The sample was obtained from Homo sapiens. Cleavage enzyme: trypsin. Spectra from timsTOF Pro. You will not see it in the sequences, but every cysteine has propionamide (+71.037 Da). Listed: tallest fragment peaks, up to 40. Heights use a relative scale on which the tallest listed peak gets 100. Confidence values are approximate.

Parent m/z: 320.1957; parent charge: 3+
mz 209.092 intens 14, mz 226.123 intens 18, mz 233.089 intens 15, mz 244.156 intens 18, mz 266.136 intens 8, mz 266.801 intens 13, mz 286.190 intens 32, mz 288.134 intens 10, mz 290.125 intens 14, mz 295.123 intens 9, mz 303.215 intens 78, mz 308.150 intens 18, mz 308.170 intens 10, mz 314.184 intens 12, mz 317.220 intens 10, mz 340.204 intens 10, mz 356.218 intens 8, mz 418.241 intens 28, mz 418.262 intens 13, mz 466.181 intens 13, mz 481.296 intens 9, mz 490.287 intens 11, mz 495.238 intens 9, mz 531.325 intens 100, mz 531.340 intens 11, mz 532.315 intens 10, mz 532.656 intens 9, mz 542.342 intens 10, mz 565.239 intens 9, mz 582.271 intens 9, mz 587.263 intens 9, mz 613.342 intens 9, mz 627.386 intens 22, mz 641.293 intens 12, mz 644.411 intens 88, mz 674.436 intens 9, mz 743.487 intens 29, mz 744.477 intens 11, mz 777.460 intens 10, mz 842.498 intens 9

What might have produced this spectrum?
AGSVLLDKR [0.99]

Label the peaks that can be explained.
ion	m/z
y2-17	286.190
y2	303.215
y3	418.241
y4	531.325
y5-17	627.386
y5	644.411
y6	743.487